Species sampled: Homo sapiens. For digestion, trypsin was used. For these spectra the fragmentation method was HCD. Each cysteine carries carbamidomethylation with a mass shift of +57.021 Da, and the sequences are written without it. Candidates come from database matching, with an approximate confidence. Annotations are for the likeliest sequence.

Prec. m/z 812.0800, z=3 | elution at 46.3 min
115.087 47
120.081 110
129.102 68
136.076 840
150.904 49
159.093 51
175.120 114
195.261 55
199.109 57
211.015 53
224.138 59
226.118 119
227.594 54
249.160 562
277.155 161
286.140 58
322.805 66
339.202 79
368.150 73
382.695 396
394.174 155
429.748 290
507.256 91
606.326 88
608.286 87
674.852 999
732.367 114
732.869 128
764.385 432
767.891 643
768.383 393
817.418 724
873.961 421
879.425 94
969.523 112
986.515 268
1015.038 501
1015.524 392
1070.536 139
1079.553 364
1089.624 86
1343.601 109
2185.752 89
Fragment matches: y1 175.120; y7 764.385; y7^2 382.695; y8 879.425; y13^2 674.852; y14^2 732.367; y15^2 767.891; y16^2 817.418; y17^2 873.961; y19^2 986.515; y20^2 1015.038; y21^2 1079.553; b2 277.155; y21-H2O^2 1070.536; a2 249.160; internal-PQ 226.118; internal-VAD 286.140; internal-PQL 339.202; Imm-Y 136.076; y14^2 iso1 732.869
Peptide call: LYEGPQLVADSGVIIDTSMRGGR [99%]
Calculated monoisotopic mass: 2433.2322 Da
Share of listed intensity explained: 73%
Protein: Thrombospondin-3 (THBS3, P49746)
Species: Homo sapiens
Precursor neutral mass: 2433.218 Da